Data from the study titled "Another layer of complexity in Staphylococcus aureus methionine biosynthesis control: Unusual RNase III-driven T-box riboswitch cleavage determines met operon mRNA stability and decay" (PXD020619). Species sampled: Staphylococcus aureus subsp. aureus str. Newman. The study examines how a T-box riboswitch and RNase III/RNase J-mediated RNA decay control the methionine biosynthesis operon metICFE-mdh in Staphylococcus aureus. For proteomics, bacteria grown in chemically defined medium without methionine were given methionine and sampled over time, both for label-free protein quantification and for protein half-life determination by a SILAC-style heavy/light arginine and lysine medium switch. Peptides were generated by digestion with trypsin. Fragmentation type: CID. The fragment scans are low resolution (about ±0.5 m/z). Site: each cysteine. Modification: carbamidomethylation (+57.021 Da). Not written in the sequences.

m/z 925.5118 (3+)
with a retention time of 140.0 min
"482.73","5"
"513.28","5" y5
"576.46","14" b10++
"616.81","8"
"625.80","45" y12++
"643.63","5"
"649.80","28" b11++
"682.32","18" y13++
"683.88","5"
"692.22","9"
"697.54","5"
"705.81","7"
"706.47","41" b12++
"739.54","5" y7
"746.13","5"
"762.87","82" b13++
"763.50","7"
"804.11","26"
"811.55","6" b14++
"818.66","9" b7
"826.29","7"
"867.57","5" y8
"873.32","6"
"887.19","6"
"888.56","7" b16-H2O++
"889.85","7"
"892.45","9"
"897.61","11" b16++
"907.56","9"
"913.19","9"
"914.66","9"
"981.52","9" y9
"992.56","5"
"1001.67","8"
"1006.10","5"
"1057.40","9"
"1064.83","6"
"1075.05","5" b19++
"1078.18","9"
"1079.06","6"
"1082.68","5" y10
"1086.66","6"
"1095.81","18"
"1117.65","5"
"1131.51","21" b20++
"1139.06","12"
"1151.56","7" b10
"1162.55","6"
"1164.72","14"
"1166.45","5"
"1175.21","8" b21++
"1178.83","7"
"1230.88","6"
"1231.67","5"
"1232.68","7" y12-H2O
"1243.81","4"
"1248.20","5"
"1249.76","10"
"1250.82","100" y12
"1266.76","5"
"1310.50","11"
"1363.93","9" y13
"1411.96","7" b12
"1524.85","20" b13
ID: R(+10.01)PIAEIQFADFILPATNQIISEAAK(+8.01) (confidence 99%)
Chemical formula: C114[13C]12H202N26[15N]6O37; Monoisotopic mass: 2773.5133 Da; Error: +0.1 ppm; Explained intensity: 60%; Bonds covered: 13 of 24